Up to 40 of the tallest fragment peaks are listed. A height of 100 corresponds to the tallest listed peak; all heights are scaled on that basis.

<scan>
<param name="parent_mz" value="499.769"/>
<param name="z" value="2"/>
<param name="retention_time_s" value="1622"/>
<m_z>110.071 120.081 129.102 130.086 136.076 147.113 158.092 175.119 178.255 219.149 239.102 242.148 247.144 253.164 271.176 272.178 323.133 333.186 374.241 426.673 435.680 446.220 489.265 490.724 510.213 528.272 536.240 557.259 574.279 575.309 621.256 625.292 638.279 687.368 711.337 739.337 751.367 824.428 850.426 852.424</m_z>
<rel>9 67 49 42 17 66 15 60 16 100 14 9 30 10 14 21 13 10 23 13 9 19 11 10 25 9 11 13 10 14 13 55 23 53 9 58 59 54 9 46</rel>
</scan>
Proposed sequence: [Gln->pyro-Glu]-QRLEDGGIK (confidence 99%)
Matched intensity: 36%; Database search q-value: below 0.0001; Taxon: Moorella thermoacetica
Labelled peaks: 147.113 (y1), 374.241 (y4), 489.265 (y5), 625.292 (b5), 739.337 (b7), 852.424 (b8), 129.102 (y1-H2O), 130.086 (y1-NH3), 824.428 (a8)

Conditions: Sampled organism(s): Moorella thermoacetica ATCC 39073. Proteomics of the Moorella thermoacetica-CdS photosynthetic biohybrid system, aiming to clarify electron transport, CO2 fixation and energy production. Sample conditions: strain: ATCC 39073. Proteolytic enzyme: trypsin. MS/MS on Orbitrap Fusion Lumos, fragmentation by HCD.